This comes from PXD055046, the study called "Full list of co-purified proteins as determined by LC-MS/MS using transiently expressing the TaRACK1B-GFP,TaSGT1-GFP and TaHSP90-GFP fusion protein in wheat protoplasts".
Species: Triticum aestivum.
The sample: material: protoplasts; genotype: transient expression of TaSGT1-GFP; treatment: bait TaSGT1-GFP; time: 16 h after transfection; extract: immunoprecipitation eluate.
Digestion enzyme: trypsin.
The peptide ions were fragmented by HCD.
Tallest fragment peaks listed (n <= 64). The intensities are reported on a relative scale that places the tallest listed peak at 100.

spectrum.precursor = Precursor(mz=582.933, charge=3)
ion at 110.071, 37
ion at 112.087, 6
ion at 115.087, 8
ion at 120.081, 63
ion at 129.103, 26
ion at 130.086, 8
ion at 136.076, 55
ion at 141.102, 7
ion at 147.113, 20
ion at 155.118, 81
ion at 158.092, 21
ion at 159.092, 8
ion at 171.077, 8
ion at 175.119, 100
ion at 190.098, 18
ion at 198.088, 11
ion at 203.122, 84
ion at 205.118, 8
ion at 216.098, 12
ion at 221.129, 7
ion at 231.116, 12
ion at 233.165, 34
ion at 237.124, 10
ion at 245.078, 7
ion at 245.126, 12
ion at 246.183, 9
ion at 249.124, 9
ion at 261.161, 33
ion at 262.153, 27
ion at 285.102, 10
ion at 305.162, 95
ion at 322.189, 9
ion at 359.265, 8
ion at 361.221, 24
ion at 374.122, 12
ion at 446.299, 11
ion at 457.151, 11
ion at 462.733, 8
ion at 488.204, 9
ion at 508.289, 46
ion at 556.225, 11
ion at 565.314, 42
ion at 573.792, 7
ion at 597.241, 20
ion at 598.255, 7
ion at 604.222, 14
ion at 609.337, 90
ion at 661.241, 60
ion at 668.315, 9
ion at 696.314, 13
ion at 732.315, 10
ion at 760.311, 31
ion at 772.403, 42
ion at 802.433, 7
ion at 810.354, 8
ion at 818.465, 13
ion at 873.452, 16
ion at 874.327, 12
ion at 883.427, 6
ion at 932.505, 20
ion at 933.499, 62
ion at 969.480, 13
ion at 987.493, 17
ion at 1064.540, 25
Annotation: 175.119 (y1 +R), 262.153 (y2 +S), 361.221 (y3 +V), 508.289 (y4 +F), 609.337 (y5 +T), 772.403 (y6 +Y), 873.452 (y7 +T), 987.493 (y8 +N), 285.102 (b2 +HM[Oxidation]), 457.151 (b4 +DG), 604.222 (b5 +F), 661.241 (b6 +G), 760.311 (b7 +V), 488.204 (b9^2+ +NT), 158.092 (y1-NH3), 245.126 (y2-NH3), 969.480 (y8-H2O), 597.241 (b6-CH4SO), 696.314 (b7-CH4SO), 810.354 (b8-CH4SO), 732.315 (a7), 198.088 (int NT-H2O), 216.098 (int NT), 221.129 (int TF-CO), 249.124 (int TF), 110.071 (Imm-H), 112.087 (Imm-R-NH3), 120.081 (Imm-F), 136.076 (Imm-Y)
Assignment: HM[Oxidation]DGFGVNTYTFVSR
Confidence: very high
Other possibilities: none in contention
Mods: oxidation on M2
Molecular formula: C77H111N21O24S
Monoisotopic mass: 1745.7832 Da
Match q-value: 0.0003
Residues the ladder does not order: H1-M2, D3-G4